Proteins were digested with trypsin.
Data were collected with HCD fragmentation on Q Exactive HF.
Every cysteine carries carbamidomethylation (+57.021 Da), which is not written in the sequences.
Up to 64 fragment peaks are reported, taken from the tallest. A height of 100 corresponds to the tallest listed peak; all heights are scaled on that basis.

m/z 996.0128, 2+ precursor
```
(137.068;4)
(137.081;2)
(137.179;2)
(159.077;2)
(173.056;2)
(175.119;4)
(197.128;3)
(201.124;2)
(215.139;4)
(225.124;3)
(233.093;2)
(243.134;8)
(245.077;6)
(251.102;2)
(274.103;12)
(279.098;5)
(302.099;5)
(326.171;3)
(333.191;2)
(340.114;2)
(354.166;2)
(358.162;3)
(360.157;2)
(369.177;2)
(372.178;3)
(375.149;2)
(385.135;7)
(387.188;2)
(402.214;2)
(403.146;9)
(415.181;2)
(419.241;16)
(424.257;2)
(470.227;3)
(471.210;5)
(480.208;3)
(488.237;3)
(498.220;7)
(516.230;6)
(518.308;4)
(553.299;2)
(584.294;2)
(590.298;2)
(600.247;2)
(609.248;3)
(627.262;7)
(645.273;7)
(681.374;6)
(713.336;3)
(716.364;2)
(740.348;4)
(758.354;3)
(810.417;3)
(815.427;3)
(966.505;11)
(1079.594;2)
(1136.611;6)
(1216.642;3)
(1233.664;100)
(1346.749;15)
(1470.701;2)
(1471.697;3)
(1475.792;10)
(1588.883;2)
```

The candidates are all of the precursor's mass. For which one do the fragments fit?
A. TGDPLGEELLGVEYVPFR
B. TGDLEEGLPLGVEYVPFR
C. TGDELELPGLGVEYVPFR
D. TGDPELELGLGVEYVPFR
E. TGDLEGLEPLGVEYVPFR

TGDELELPGLGVEYVPFR, option C. Ion matches (b and y): 9 for A, 14 for B, 18 for C, 10 for D and 12 for E.

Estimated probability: 99%
Peaks accounted for: y11 (1233.664) | y3 (419.241) | y12 (1346.749) | b3 (274.103) | y8 (966.505) | y13 (1475.792) | b4 (403.146) | internal-EL (243.134) | b6-H2O (627.262) | b4-H2O (385.135) | b6 (645.273) | b5-H2O (498.220) | b5 (516.230) | internal-DE (245.077) | y5 (681.374) | y10 (1136.611) | internal-GDE (302.099) | internal-EL-CO (215.139) | y1 (175.119) | b7-H2O (740.348) | y4 (518.308) | internal-VP (197.128) | y6 (810.417) | internal-DEL (358.162) | b7 (758.354) | a5 (488.237) | internal-EL-H2O (225.124) | y11-NH3 (1216.642) | internal-ELE (372.178) | internal-GDEL (415.181) | internal-ELE-H2O (354.166) | y9 (1079.594) | b2 (159.077) | internal-GD (173.056) | a4 (375.149) | internal-PGLGVE (553.299) | internal-PGLGV (424.257) | y3-NH3 (402.214) | y14 (1588.883)